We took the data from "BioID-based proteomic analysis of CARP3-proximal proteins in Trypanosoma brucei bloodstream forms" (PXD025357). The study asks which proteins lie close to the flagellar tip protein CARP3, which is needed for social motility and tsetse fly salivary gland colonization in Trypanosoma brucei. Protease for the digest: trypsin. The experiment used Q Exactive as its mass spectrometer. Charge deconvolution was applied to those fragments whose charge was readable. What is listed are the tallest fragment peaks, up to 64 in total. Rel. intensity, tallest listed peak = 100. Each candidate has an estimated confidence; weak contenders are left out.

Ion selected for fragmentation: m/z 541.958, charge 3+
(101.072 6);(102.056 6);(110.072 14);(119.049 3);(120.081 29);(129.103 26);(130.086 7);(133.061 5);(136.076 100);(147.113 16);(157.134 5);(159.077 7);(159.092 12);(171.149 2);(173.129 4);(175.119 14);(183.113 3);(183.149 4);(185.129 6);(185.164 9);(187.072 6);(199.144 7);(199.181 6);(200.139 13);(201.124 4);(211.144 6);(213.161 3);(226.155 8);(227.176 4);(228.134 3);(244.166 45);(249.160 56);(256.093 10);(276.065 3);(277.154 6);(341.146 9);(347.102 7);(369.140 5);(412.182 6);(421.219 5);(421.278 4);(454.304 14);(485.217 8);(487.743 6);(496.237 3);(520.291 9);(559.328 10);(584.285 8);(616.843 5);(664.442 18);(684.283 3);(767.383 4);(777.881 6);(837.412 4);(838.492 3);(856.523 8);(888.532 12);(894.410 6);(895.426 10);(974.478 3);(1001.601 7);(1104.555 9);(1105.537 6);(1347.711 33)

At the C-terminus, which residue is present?
Lysine, symbol K.

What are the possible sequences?
#1 YIDC[Carbamidomethyl]ALSHPLPLPK, 99%

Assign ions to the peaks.
136.076 -> immonium Y | 249.160 -> a2 | 244.166 -> y2 | 1347.711 -> y12 | 129.103 -> y1-H2O | 664.442 -> y6 | 147.113 -> y1 | 110.072 -> immonium H | 454.304 -> y4 | 888.532 -> y8 | 226.155 -> y2-H2O | 130.086 -> y1-NH3 | 347.102 -> internal DC[Carbamidomethyl]A | 211.144 -> internal PL | 277.154 -> b2 | 185.129 -> internal AL | 157.134 -> internal AL-CO | 616.843 -> y11^2+ | 201.124 -> internal LS | 173.129 -> internal LS-CO | 183.149 -> internal PL-CO | 276.065 -> internal DC[Carbamidomethyl] | 183.113 -> internal LS-H2O

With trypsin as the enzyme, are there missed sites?
There are none.

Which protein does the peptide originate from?
Bromo domain-containing protein (Tb11.01.1830, Q383S2), residues 18 to 31.

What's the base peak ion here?
m/z 136.076: immonium Y, the immonium ion of tyrosine.

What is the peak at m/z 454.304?
m/z 454.304 = y4; the last 4 residues (PLPK), charge 1+.